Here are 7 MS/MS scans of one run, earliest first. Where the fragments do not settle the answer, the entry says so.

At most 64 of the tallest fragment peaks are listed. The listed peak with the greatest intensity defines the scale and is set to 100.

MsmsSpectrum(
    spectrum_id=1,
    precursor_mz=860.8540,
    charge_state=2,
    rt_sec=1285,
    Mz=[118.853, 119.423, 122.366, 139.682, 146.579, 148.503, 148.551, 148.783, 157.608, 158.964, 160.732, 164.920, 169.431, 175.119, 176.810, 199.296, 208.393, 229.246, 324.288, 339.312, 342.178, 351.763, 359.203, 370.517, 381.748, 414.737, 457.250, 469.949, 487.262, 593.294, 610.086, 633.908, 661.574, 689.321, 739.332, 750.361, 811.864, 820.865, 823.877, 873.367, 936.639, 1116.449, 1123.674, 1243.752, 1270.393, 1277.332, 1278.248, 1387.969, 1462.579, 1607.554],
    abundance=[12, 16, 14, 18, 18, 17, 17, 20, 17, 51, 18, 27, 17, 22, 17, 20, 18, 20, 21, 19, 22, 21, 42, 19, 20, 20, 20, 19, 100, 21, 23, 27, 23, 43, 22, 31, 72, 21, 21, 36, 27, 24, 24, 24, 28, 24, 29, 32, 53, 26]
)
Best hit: (tmtpro)-SDQDS(ph)DSDQPSR
Confidence in the match: firm
Next best: none
Modifications: a TMTpro tag on the N-terminus and phosphorylation on S5 | Molecular formula: C57[13C]7H103N18[15N]2O33P | Explained intensity: 30% | Organism: Homo sapiens | Observed mass: 1719.693 Da
Peak assignments: {"y1": 175.119, "y3-NH3": 342.178, "y3": 359.203, "y4": 487.262, "y6": 689.321, "b4": 750.361, "parent-H3PO4²⁺": 811.864, "y8-H3PO4": 873.367, "y10-H3PO4": 1116.449}

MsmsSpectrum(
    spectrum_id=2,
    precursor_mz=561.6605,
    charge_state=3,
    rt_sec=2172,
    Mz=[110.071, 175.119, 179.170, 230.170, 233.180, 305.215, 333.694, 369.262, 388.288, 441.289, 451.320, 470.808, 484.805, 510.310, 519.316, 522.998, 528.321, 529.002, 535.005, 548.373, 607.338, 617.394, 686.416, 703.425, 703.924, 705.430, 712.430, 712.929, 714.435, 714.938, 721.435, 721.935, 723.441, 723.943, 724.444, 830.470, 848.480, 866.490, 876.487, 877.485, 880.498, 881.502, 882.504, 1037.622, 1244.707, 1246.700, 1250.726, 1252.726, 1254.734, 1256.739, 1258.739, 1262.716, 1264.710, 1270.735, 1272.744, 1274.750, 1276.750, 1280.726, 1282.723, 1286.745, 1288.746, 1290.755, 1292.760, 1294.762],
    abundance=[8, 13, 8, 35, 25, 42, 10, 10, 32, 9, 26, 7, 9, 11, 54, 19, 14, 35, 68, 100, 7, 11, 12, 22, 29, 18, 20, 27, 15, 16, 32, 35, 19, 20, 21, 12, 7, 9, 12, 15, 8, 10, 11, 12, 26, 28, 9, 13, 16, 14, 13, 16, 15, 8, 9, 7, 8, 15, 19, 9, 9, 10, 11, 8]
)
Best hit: (tmtpro)-K(tmtpro)SGSS(ph)PK(tmtpro)
Confidence in the match: firm
Next best: none
Modifications: a TMTpro tag on the N-terminus, a TMTpro tag on K1, phosphorylation on S5 and a TMTpro tag on K7 | Molecular formula: C52[13C]21H127N12[15N]6O23P | Explained intensity: 26% | Organism: Homo sapiens | Observed mass: 1681.960 Da
Peak assignments: {"intact tag": 305.215, "b1²⁺": 369.262, "b3²⁺": 441.289, "y1": 451.320, "b4²⁺": 484.805, "b5-H3PO4²⁺": 519.316, "parent-H3PO4³⁺": 529.002, "y2": 548.373, "y3-H3PO4": 617.394, "y6-H3PO4": 848.480, "b5-H3PO4": 1037.622}

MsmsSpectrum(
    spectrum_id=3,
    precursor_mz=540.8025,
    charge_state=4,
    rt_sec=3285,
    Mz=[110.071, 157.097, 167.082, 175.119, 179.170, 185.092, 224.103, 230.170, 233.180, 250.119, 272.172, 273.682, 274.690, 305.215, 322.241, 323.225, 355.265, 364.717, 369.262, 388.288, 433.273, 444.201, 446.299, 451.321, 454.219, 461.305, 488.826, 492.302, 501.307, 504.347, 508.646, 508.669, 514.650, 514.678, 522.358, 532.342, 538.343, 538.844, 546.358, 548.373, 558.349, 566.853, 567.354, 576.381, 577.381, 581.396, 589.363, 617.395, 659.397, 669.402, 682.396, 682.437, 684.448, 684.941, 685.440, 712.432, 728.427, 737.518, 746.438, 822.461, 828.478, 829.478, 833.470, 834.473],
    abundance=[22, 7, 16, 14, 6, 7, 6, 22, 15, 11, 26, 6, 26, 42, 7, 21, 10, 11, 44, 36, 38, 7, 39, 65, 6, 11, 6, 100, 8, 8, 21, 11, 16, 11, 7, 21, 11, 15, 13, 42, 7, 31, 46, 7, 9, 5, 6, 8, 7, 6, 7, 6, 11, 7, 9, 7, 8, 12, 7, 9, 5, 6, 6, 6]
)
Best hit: (tmtpro)-K(tmtpro)PGPSGPSES(ph)PK(tmtpro)
Confidence in the match: good
Next best: (tmtpro)-K(tmtpro)PGPSGPS(ph)ESPK(tmtpro), speculative
Same sequence; the site is what is uncertain.
Modifications: a TMTpro tag on the N-terminus, a TMTpro tag on K1, phosphorylation on S10 and a TMTpro tag on K12 | Molecular formula: C74[13C]21H158N17[15N]6O30P | Explained intensity: 33% | Organism: Homo sapiens | Observed mass: 2159.181 Da
Peak assignments, assuming the first: {"y2²⁺": 274.690, "intact tag": 305.215, "b1²⁺": 369.262, "b3²⁺": 446.299, "y1": 451.321, "b5²⁺": 538.343, "b5²⁺ iso1": 538.844, "y2": 548.373, "b6²⁺": 566.853, "y3-H3PO4": 617.395, "b1": 737.518, "y4-H3PO4": 746.438, "y5-H3PO4": 833.470}

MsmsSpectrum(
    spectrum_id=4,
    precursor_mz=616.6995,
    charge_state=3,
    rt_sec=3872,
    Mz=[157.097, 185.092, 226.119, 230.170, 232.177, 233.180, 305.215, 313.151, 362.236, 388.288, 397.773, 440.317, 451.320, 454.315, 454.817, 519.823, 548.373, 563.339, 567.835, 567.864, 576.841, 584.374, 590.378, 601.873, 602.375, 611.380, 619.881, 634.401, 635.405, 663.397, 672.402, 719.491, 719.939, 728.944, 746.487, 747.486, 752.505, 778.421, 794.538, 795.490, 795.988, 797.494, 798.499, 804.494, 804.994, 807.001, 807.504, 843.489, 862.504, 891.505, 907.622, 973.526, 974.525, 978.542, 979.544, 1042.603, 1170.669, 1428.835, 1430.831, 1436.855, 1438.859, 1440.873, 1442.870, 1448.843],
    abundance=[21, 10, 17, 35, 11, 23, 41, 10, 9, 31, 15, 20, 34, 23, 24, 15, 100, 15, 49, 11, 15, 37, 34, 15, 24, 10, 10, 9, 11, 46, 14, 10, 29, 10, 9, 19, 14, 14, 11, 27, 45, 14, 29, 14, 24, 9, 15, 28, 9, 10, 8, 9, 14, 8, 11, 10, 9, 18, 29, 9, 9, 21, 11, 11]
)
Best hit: (tmtpro)-GK(tmtpro)LPES(ph)PK(tmtpro)
Confidence in the match: firm
Next best: none
Modifications: a TMTpro tag on the N-terminus, a TMTpro tag on K2, phosphorylation on S6 and a TMTpro tag on K8 | Molecular formula: C62[13C]21H142N13[15N]6O24P | Explained intensity: 25% | Organism: Homo sapiens | Observed mass: 1847.077 Da
Peak assignments: {"intact tag": 305.215, "b1": 362.236, "b2²⁺": 397.773, "y1": 451.320, "b3²⁺": 454.315, "b3²⁺ iso1": 454.817, "y2": 548.373, "b6-H3PO4²⁺": 601.873, "b2": 794.538, "y5-H3PO4": 843.489, "b3": 907.622}

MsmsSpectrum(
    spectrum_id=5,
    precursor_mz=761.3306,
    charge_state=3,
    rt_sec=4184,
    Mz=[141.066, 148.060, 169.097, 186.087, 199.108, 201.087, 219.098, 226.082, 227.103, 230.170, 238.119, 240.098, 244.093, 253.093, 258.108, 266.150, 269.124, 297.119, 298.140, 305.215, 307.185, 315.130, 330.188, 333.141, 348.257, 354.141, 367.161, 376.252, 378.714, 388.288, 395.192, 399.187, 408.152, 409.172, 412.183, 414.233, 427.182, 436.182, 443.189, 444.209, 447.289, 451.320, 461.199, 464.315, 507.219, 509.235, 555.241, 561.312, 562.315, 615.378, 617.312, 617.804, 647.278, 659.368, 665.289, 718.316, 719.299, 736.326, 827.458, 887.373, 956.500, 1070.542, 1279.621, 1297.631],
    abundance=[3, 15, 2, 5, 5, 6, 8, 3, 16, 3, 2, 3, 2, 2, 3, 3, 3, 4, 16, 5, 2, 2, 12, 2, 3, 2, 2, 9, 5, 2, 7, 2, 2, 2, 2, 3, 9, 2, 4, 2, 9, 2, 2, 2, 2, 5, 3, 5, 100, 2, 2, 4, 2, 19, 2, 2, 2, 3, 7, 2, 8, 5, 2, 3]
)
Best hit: (tmtpro)-AADPPAENSS(ph)APEAEQGGAE
Confidence in the match: tentative
Next best: (tmtpro)-AADPPAENS(ph)SAPEAEQGGAE, tentative
Same sequence; the site is what is uncertain.
Organism: Homo sapiens | Observed mass: 2280.970 Da
Peak assignments, assuming the first: {"y1": 148.060, "internal-PA": 169.097, "internal-QG": 186.087, "internal-PE-CO": 199.108, "y2-H2O": 201.087, "y2": 219.098, "internal-EN-H2O": 226.082, "internal-PE": 227.103, "internal-EN": 244.093, "y3-H2O": 258.108, "internal-PPA": 266.150, "internal-PAE": 298.140, "intact tag": 305.215, "y4-H2O": 315.130, "y4": 333.141, "a1": 348.257, "b1": 376.252, "internal-PPAE": 395.192, "internal-PAEN": 412.183, "internal-PEAE": 427.182, "y5-H2O": 443.189, "b2": 447.289, "y5": 461.199, "internal-PPAEN": 509.235, "internal-PEAEQ": 555.241, "b3": 562.315, "b4": 659.368, "b6": 827.458, "y9": 887.373, "b7": 956.500, "b8": 1070.542, "b11-H3PO4": 1297.631}

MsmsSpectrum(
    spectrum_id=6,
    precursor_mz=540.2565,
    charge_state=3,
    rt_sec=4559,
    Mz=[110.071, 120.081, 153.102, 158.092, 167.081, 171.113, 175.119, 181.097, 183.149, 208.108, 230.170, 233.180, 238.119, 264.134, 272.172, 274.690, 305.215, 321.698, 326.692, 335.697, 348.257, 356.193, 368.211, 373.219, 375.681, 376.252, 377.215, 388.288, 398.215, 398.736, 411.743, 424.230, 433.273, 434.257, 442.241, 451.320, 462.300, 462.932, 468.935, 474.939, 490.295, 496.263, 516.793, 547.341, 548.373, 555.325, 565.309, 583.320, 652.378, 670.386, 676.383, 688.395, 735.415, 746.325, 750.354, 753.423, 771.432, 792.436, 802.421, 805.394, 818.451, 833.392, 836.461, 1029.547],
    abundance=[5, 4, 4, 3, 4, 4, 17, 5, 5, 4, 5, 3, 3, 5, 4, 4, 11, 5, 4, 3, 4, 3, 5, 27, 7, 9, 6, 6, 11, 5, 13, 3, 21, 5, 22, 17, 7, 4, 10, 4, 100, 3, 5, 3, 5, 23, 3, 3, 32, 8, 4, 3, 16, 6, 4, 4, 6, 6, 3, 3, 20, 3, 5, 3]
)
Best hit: (tmtpro)-AGGPT(ph)TPLS(ph)PTR
Confidence in the match: fair
Next best: (tmtpro)-AGGPTT(ph)PLS(ph)PTR, speculative
Same sequence; the site is what is uncertain.
Organism: Homo sapiens | Observed mass: 1617.748 Da
Peak assignments, assuming the first: {"y1-NH3": 158.092, "y1": 175.119, "intact tag": 305.215, "y6-H3PO4²⁺": 326.692, "a1": 348.257, "y3-NH3": 356.193, "y3": 373.219, "y6²⁺": 375.681, "b1": 376.252, "y7-H3PO4²⁺": 377.215, "b2": 433.273, "y4-H3PO4": 442.241, "a3": 462.300, "b3": 490.295, "y5-H3PO4": 555.325, "y6-H3PO4": 652.378, "b5-H3PO4": 670.386, "y6": 750.354, "y7-H3PO4": 753.423, "b6-H3PO4": 771.432, "y7-H2O": 833.392}

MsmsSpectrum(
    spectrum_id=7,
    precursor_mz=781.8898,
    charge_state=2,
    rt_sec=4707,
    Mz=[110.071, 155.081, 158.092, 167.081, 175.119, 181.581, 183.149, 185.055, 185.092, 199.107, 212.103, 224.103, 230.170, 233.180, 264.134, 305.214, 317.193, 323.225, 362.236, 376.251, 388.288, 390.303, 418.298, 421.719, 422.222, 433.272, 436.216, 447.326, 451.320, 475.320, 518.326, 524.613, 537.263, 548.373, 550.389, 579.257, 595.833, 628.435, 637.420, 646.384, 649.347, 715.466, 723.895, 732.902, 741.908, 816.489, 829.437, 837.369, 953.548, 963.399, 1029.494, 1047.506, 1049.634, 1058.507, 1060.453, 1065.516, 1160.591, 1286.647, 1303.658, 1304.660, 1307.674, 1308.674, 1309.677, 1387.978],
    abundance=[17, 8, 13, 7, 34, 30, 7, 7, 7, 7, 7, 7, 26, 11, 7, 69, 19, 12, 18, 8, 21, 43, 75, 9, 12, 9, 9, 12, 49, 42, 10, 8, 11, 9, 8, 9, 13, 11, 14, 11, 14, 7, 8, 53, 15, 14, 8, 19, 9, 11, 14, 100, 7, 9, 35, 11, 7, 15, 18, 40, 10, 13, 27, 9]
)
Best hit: (tmtpro)-LPISS(ph)GSTSSSR
Confidence in the match: tentative
Next best: (tmtpro)-LPISSGS(ph)TSSSR, tentative
Same sequence; the site is what is uncertain.
Organism: Homo sapiens | Observed mass: 1561.765 Da
Peak assignments, assuming the first: {"y1-NH3": 158.092, "y1": 175.119, "intact tag": 305.214, "a1": 390.303, "b1": 418.298, "y4": 436.216, "y5": 537.263, "b3": 628.435, "b4": 715.466, "parent-H3PO4²⁺": 732.902, "y9-H3PO4": 837.369, "y11-H3PO4": 1047.506}

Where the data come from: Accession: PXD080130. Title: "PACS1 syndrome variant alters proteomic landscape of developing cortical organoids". The origin of the sample is Homo sapiens. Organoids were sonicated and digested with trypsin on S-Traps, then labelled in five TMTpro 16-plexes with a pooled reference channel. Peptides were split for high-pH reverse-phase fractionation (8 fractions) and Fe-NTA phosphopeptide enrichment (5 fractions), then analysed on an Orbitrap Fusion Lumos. Sample details: material: cortical organoids. The protein sample was treated with trypsin for digestion. MS instrument: Orbitrap Fusion Lumos | fragmentation: HCD.